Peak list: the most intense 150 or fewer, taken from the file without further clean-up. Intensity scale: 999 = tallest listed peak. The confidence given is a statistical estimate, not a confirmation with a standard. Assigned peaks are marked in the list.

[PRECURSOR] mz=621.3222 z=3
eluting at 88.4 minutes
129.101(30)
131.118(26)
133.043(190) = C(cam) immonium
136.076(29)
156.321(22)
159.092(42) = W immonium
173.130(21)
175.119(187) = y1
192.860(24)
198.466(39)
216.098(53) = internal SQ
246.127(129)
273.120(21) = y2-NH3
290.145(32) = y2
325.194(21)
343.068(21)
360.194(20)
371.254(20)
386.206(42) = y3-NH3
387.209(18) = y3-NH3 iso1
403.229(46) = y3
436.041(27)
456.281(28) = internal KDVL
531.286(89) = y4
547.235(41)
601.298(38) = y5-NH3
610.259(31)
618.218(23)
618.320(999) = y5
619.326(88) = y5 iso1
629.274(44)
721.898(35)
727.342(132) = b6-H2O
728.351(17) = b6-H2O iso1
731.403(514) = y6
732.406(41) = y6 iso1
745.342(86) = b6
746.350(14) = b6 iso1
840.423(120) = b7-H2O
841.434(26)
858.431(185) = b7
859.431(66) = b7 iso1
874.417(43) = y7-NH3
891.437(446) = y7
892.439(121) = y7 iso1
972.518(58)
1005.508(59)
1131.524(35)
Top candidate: ESWKDVLLC(cam)ISQLDR [99%]
Modifications: carbamidomethylation on C9 | Calculated monoisotopic mass: 1860.9404 Da | Precursor error: +2.4 ppm | Explained intensity: 82% | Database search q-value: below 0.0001 | Protein match: SEC7 domain-containing protein (SMACR_09048, A0A8S8ZE57) | Protein's organism: Sordaria macrospora | Measured neutral mass: 1860.945 Da

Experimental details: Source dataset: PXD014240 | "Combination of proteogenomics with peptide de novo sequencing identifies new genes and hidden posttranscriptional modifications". organism=Sordaria macrospora. enzyme=trypsin.